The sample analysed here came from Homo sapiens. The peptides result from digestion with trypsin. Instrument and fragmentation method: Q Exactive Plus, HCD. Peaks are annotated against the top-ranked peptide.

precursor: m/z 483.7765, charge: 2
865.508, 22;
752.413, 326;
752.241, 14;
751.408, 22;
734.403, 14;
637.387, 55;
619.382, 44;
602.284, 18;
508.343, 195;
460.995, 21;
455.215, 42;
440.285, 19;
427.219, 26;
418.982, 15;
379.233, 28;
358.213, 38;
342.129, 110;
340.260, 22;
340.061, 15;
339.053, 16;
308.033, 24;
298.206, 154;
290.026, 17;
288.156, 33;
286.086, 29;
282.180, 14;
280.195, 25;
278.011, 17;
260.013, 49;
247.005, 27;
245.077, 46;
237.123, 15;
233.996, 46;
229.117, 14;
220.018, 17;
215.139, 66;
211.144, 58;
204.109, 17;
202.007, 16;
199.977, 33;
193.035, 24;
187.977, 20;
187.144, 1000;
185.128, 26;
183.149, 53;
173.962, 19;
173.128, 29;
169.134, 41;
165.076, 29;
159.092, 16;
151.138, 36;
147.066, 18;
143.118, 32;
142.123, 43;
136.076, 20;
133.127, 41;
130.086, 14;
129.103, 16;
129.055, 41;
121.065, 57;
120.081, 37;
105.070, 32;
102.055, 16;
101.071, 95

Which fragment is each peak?
y1 +K[Label:2H(4)]: 151.138
y2 +F: 298.206
y4 +PI: 508.343
y5 +E: 637.387
y6 +D: 752.413
b2 +TI: 215.139
y1-H2O: 133.127
y2-H2O: 280.195
y6-H2O: 734.403
a2: 187.144
int(PI-CO): 183.149
int(PI): 211.144
int(ID): 229.117
int(DE): 245.077
int(DEP): 342.129
int(PIF): 358.213
int(IDEP): 455.215
imm(E): 102.055
imm(F): 120.081

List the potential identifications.
TIDEPIFK[Label:2H(4)]
Match confidence: 0.99